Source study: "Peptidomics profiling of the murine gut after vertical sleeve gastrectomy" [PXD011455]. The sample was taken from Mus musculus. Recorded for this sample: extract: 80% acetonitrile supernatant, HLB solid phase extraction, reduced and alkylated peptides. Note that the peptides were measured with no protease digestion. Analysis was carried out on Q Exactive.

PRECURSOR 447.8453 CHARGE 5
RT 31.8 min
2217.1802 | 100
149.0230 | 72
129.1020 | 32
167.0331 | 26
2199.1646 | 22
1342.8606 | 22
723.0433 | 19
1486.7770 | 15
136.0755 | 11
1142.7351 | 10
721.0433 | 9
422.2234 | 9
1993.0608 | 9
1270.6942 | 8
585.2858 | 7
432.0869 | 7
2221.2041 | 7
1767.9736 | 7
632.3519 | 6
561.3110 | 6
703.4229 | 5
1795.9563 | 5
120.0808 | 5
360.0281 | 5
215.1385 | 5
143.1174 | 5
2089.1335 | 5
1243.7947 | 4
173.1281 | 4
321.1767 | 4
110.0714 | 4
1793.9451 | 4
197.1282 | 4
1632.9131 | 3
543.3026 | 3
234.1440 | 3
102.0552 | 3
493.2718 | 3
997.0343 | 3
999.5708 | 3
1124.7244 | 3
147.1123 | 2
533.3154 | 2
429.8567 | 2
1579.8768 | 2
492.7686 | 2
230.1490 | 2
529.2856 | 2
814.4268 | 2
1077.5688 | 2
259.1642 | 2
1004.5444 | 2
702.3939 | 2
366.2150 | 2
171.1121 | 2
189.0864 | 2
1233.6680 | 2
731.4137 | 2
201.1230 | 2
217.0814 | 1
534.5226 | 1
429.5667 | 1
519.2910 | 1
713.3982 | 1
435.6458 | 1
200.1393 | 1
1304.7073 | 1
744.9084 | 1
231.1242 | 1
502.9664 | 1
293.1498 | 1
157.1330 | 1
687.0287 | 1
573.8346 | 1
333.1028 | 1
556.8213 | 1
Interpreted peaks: 102.0552 = a1; 110.0714 = immonium H; 129.1020 = y1-H2O; 136.0755 = immonium Y; 147.1123 = y1; 215.1385 = a2; 234.1440 = y2; 293.1498 = y5 2+; 321.1767 = y3; 366.2150 = b7-H2O 2+; 422.2234 = y4; 492.7686 = y9 2+; 529.2856 = y15 3+; 556.8213 = y10 2+; 561.3110 = b5-H2O; 585.2858 = y5; 632.3519 = b6-H2O; 702.3939 = b14-H2O 2+; 731.4137 = b7-H2O; 814.4268 = y7; 997.0343 = y19 2+; 1233.6680 = b12-H2O; 1270.6942 = y12; 1304.7073 = b13-H2O; 1486.7770 = y14; 1632.9131 = b16-H2O; 1793.9451 = y17; 1795.9563 = b17-H2O; 1993.0608 = y19
Peptide candidates:
#1 ELAKHAVSEGTKAVTKYTSSK 0.99
Calculated mass: 2234.1907 Da | Precursor mass error: -0.2 ppm | Matched intensity: 29% | Bond coverage: 13 of 20 | Order not fixed by the main ion series: E1-L2, A3-K4, H5-A6, S8-E9, G10-T11, A13-V14, T15-K16